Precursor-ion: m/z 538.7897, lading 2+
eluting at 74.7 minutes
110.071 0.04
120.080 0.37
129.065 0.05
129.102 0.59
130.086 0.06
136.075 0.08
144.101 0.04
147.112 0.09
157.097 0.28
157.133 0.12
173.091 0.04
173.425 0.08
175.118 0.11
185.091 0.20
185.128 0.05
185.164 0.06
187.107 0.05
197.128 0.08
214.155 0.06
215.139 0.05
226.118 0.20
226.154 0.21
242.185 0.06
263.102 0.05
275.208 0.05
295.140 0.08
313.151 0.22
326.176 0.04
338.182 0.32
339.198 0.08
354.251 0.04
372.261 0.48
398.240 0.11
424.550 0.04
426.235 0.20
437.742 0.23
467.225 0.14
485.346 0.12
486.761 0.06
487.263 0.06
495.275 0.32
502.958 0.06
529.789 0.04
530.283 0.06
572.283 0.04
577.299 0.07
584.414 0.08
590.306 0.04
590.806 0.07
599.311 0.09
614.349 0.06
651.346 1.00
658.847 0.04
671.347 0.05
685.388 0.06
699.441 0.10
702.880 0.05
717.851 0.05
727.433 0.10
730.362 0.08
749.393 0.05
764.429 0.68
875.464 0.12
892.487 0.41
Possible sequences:
1) SPQILAEYR - 0.99
PTMs: none; Error: -1.3 ppm; Matched intensity: 56%; Species: [Clostridium] asparagiforme; Observed mass: 1075.565 Da; Residues whose order the peaks leave open: L5-A6
Marked peaks: 651.346 -> y5; 764.429 -> y6; 892.487 -> y7; 495.275 -> y8(2+); 338.182 -> y2; 157.097 -> a2; 437.742 -> y7-H2O(2+); 313.151 -> b3; 426.235 -> b4; 185.091 -> b2; 226.118 -> int PQ; 467.225 -> y3; 875.464 -> y7-NH3; 157.133 -> int LA-CO; 175.118 -> y1; 398.240 -> a4; 136.075 -> imm Y; 295.140 -> b3-H2O; 487.263 -> y8-NH3(2+) M+1; 486.761 -> y8-NH3(2+); 185.128 -> int LA; 529.789 -> prec-H2O(2+); 326.176 -> y5(2+)

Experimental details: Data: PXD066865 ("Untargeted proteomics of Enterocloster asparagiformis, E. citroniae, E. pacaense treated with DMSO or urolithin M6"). Conditions of this sample: material: cell lysate; treatment: vehicle (DMSO); time: 4 h. Peptides were generated by digestion with trypsin. Acquired on Orbitrap Fusion.